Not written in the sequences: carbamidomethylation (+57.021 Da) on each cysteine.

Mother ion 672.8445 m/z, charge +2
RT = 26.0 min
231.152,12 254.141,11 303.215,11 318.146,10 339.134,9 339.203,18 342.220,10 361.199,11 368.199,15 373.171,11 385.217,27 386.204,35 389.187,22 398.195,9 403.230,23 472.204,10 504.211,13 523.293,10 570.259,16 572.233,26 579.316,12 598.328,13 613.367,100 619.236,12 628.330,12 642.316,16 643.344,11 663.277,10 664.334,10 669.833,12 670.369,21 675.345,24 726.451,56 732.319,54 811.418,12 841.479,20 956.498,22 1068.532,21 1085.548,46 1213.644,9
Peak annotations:
- 403.230: y3 +QQK
- 613.367: y5 +PL
- 726.451: y6 +L
- 841.479: y7 +D
- 956.498: y8 +D
- 1085.548: y9 +E
- 1213.644: y10 +K
- 389.187: b3 +MKE
- 504.211: b4 +D
- 619.236: b5 +D
- 732.319: b6 +L
- 385.217: y3-H2O
- 386.204: y3-NH3
- 664.334: parent-NH3++
- 339.203: int. PLQ
- 373.171: int. KED
Candidate sequences: {"MKEDDLPLQQK": "secure"}
Chemical formula: C57H97N15O20S; Calculated mass: 1343.6755 Da; Mass error: -0.8 ppm; Bond coverage: 7 of 10; Neutral mass: 1343.674 Da; Order taken from the database: P7-L8, Q9-K11

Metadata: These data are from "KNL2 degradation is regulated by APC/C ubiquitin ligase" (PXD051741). The biological source of the sample is Arabidopsis thaliana. Conditions of this sample: extract: IgG bead affinity purification, in-gel tryptic digest. The digest was prepared with trypsin. MS used: maXis.